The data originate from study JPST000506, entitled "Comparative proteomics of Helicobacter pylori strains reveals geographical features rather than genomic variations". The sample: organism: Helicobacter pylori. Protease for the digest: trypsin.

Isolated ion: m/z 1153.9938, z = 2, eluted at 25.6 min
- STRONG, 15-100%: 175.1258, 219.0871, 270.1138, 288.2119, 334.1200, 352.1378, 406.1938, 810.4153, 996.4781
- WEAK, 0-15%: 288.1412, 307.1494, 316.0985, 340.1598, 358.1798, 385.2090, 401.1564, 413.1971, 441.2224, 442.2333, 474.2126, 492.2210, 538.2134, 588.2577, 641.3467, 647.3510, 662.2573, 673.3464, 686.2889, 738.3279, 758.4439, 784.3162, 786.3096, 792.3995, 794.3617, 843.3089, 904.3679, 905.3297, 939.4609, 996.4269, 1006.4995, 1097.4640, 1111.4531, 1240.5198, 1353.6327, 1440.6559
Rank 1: GFM(ox)ADVTESLEDGEYLMDIR
Probability correct: 0.90
Chemical formula: C98H151N23O37S2 | Matched intensity: 27% | Backbone bonds with an ion: 6 of 19 | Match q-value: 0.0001
What each peak is: y5 at 647.3510; y6 at 810.4153; y7 at 939.4609; y8 at 996.4781; y11 at 1353.6327; y12 at 1440.6559; y6-H2O at 792.3995; b3-H2O at 334.1200; internal EYL at 406.1938